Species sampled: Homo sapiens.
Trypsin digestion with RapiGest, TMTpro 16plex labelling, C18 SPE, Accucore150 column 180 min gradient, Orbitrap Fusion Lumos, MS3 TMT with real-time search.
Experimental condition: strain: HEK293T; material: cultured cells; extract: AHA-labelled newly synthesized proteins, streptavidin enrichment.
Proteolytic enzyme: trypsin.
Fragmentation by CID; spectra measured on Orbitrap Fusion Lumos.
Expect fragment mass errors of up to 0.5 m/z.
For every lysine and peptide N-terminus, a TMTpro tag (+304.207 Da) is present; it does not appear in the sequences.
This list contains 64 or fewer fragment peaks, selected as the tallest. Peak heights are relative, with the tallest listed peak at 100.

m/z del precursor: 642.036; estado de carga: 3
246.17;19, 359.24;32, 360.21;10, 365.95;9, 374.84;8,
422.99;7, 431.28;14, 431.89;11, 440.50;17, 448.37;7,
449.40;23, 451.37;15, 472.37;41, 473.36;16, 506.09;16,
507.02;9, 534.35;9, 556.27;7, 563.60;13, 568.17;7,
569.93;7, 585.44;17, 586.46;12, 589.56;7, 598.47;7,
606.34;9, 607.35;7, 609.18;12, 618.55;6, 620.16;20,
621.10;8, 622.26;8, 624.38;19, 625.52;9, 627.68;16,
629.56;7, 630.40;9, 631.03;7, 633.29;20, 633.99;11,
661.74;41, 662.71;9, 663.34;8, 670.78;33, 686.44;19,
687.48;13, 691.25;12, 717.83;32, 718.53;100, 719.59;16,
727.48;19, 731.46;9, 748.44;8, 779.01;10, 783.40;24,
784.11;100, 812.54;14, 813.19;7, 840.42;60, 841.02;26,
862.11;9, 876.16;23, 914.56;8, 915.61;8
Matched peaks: 246.17 (y2) | 359.24 (y3) | 360.21 (y3 M+1) | 472.37 (y4) | 473.36 (y4 M+1) | 585.44 (y5) | 670.78 (b10(2+)) | 686.44 (y6) | 717.83 (b11-18(2+)) | 748.44 (b5-18) | 783.40 (b12(2+)) | 840.42 (b13(2+)) | 914.56 (y8)
Match: AAMTSLMDLTLLLAR (90%)
Formula: C78[13C]7H151N19[15N]2O24S2
Monoisotopic mass: 1923.0858 Da
Cleavages seen: 6 of 14
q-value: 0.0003
Precursor neutral mass: 1923.086 Da
Order not shown by the fragments: A1-M7, D8-L9, A14-R15